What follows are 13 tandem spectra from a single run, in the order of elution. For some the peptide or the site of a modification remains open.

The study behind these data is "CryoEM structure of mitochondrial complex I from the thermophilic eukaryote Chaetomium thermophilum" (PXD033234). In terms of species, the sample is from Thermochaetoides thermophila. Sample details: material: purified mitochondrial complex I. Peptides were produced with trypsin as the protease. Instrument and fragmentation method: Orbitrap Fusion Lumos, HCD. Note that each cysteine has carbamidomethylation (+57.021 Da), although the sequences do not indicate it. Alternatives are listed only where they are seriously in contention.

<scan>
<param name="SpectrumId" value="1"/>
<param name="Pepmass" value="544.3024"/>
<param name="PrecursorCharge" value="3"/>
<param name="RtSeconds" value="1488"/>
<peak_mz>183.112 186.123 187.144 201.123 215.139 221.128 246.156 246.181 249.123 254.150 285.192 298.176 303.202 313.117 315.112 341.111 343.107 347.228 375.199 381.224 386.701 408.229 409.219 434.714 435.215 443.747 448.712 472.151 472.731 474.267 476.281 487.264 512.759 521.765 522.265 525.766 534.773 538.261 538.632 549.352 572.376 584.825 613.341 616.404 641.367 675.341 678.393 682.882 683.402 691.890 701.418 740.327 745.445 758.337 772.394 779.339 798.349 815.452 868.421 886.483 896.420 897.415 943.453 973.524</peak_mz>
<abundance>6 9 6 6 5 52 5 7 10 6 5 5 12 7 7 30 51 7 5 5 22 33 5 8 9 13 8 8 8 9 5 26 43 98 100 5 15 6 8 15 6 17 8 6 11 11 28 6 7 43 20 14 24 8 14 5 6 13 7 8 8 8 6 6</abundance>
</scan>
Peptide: TFTLAEVQKHNSKK (0.60)
Measured neutral mass: 1629.885 Da
Interpreted peaks: a2 (221.128) | y12++ (691.890) | y10++ (584.825) | y11++ (641.367) | b2 (249.123) | y5 (613.341) | y12-H2O++ (682.882) | y4 (476.281)

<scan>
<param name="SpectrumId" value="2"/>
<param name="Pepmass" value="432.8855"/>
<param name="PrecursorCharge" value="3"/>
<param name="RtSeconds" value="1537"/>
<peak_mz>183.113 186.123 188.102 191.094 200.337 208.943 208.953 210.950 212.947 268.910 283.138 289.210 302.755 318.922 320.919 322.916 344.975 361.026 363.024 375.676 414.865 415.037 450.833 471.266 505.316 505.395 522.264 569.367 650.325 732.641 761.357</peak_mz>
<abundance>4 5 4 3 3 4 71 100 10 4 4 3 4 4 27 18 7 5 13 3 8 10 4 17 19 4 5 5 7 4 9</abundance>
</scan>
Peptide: unknown
Measured neutral mass: 1295.635 Da

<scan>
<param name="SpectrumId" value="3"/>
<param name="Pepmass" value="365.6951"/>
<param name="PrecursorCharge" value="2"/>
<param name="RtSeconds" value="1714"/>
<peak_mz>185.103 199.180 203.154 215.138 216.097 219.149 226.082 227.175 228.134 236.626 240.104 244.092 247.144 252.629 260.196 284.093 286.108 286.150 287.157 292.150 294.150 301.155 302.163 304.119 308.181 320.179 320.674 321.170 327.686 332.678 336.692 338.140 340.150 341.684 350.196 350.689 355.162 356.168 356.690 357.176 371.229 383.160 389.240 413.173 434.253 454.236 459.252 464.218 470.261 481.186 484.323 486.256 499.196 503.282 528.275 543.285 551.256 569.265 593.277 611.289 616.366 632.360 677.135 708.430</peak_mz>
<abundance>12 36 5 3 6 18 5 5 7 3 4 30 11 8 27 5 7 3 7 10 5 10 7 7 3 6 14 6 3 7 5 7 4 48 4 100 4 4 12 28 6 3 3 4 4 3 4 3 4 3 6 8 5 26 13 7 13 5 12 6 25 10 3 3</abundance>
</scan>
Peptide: unassigned
Measured neutral mass: 729.376 Da

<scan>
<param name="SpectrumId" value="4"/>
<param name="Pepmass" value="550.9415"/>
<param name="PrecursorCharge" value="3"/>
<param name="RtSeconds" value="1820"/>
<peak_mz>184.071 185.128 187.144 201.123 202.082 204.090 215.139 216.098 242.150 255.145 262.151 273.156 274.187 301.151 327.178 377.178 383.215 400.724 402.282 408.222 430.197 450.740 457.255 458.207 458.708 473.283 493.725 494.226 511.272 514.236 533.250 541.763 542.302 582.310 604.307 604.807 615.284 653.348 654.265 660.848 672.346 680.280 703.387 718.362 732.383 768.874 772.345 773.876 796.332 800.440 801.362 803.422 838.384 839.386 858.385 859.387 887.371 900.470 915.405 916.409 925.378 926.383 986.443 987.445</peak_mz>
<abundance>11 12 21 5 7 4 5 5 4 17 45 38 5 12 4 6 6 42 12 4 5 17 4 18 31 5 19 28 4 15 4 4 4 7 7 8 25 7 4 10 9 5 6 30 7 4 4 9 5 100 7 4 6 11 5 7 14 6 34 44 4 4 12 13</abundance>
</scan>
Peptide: SQDLALRDGVEYER (0.30)
Measured neutral mass: 1649.803 Da
Interpreted peaks: y12++ (718.362) | y11++ (660.848) | y13-NH3++ (773.876) | y10++ isotope (604.807) | y10++ (604.307) | b2 (216.098)

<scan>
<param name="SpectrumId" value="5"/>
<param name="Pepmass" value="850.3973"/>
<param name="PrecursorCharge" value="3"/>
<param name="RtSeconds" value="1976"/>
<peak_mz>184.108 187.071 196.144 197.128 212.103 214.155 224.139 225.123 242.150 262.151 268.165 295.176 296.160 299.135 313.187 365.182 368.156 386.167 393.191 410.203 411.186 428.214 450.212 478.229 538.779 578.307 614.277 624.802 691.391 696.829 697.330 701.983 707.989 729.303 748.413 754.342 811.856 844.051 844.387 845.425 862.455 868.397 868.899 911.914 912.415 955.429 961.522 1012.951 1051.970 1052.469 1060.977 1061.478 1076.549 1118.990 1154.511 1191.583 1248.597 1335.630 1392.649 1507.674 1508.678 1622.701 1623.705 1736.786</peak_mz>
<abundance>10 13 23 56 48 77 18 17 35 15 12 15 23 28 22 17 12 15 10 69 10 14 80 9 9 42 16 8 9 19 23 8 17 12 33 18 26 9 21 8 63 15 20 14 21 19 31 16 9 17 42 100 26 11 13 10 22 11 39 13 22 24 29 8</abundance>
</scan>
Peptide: not identified
Measured neutral mass: 2548.170 Da

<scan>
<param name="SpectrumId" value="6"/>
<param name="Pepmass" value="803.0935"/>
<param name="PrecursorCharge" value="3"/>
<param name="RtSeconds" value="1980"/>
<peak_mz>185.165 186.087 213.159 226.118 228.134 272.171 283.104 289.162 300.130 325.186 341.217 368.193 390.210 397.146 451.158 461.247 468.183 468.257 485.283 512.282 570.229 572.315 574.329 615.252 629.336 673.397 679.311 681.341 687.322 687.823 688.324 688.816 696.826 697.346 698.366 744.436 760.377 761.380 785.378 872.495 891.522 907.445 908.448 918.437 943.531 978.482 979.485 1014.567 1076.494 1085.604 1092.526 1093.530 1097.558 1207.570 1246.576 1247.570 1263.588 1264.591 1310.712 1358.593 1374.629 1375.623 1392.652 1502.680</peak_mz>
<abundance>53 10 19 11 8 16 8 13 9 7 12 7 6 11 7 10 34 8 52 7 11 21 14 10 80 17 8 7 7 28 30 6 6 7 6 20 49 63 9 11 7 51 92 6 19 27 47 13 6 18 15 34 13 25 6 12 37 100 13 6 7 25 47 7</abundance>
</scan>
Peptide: no confident match
Measured neutral mass: 2406.259 Da
A peptide near this m/z would explain some peaks: IVQGNNAFMGSPVNR [z=2] - b2 (213.159) | y2 (289.162) | b3 (341.217) | y4 (485.283) | b5 (512.282) | y5 (572.315) | y6 (629.336) | y7 (760.377) | y8 (907.445) | y9 (978.482) | y10 (1092.526) | y12 (1263.588)

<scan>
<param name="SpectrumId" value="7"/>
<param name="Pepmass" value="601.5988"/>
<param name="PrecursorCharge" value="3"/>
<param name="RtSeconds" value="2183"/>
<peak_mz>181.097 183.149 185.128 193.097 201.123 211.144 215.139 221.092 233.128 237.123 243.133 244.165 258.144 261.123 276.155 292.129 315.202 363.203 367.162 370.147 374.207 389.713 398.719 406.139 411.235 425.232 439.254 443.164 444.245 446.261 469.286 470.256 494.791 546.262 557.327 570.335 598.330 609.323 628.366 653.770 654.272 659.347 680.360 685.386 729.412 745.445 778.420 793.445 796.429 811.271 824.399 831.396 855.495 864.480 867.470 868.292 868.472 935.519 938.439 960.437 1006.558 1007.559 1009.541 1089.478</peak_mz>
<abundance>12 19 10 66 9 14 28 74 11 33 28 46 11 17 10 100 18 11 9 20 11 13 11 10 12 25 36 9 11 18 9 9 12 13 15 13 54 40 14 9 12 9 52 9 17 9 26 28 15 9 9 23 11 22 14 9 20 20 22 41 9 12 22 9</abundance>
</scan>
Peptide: unknown
Measured neutral mass: 1801.775 Da

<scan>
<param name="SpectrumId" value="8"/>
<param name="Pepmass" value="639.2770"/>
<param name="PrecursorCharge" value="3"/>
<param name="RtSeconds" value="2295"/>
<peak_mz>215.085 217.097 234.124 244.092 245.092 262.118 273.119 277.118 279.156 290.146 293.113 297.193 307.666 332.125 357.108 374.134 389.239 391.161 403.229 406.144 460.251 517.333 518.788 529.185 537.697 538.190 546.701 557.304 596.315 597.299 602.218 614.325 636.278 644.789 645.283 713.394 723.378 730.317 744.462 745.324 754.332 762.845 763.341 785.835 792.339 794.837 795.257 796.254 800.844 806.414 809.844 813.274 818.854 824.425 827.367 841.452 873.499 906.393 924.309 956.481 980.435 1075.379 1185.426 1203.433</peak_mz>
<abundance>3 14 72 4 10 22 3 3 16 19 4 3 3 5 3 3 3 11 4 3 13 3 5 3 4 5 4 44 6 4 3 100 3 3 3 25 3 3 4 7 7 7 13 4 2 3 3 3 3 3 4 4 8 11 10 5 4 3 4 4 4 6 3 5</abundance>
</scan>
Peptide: unknown
Measured neutral mass: 1914.809 Da

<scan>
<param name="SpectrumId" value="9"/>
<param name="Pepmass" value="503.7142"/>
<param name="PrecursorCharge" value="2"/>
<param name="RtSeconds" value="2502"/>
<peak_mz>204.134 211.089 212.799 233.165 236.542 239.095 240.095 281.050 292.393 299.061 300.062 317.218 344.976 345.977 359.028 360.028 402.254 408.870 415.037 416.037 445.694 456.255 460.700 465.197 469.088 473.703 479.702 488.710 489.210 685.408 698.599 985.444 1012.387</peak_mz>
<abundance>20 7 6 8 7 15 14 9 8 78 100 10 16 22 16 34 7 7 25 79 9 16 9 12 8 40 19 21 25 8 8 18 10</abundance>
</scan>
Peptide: unknown
Measured neutral mass: 1005.414 Da

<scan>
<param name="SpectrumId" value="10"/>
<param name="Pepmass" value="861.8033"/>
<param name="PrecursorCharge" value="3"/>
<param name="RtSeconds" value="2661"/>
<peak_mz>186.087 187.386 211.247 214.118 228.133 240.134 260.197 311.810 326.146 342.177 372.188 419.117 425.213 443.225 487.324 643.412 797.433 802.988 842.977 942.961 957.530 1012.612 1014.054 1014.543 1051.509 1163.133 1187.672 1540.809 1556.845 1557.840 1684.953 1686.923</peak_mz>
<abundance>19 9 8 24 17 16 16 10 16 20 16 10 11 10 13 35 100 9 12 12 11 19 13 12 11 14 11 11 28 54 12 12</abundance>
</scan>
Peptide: no peptide assigned
Measured neutral mass: 2582.388 Da
A peptide near this m/z would explain some peaks: ASVNALNNLKPANFDQQLGVNIIK [z=3] - y2 (260.197) | b4 (372.188) | b5 (443.225) | y4 (487.324) | y6 (643.412) | y9 (1012.612) | y14 (1556.845)

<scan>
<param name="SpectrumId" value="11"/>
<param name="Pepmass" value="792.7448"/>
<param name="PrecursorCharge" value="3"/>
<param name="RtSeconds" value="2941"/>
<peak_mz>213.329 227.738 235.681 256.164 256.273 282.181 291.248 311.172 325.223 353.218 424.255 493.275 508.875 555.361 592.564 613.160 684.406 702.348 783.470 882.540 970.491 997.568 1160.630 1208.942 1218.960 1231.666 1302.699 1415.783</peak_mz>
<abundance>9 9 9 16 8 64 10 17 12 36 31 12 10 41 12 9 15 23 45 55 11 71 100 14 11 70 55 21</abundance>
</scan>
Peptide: unknown
Measured neutral mass: 2375.213 Da

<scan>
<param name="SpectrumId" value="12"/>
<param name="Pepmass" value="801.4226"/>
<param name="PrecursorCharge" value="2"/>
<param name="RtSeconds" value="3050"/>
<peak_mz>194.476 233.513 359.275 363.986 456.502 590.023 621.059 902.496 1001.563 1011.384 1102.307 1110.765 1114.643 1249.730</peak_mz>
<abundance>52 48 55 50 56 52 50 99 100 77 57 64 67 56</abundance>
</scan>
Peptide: TVGDEVVKGGVADEVK (0.60)
Measured neutral mass: 1600.831 Da
Interpreted peaks: y10 (1001.563) | y9 (902.496)

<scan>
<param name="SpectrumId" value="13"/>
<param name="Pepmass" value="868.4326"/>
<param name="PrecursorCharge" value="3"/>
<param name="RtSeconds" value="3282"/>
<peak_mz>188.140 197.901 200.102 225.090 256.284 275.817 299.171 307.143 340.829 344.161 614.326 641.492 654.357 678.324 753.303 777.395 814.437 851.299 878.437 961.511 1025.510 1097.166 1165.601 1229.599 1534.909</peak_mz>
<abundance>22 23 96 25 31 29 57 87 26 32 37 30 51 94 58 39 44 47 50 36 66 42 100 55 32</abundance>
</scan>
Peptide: unknown
Measured neutral mass: 2602.276 Da
A peptide near this m/z would explain some peaks: AQVAAGGVVFAECLGFFTVGEM(ox)IGR [z=3] - b2 (200.102) | b3 (299.171) | b8 (654.357) | y6 (678.324) | y7 (777.395) | y8 (878.437) | y9 (1025.510) | y11 (1229.599)